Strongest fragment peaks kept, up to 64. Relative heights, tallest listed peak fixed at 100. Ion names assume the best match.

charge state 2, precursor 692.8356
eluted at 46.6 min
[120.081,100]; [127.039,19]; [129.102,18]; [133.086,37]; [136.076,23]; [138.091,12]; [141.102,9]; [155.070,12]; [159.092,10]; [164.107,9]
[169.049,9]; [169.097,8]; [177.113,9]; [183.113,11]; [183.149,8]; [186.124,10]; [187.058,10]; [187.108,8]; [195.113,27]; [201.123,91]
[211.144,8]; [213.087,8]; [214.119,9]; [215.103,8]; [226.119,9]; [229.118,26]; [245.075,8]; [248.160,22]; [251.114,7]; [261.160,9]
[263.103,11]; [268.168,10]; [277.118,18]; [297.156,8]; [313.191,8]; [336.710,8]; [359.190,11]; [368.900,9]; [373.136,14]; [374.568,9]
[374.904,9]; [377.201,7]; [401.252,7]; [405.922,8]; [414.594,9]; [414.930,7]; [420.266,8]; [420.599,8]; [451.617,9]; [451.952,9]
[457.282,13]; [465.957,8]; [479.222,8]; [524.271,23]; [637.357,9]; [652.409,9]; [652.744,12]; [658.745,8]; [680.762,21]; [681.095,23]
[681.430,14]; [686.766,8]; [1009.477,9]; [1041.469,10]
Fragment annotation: 248.160 = y2+ +TK, 377.201 = y3+ +E, 524.271 = y4+ +F, 637.357 = y5+ +I, 1009.477 = y8+ +DEQ, 229.118 = b2+ +DL, 129.102 = y1-H2O+, 359.190 = y3-H2O+, 201.123 = a2+, 373.136 = internal-DEQ, 120.081 = imm F
Best match: DLFDEQIFETK
Conf.: high, 90%
Other candidates: none in contention
Modifications: none; Formula: C63H93N13O22; Precursor error: +0.6 ppm; Cleavages seen: 6 of 10; Observed mass: 1383.657 Da; Termini: one end was not made by the enzyme; Order not shown by the fragments: D1-L2, D4-Q6, T10-K11

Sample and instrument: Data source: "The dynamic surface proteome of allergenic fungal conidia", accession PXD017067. The proteins were cleaved with trypsin. For these measurements the instrument was Q Exactive.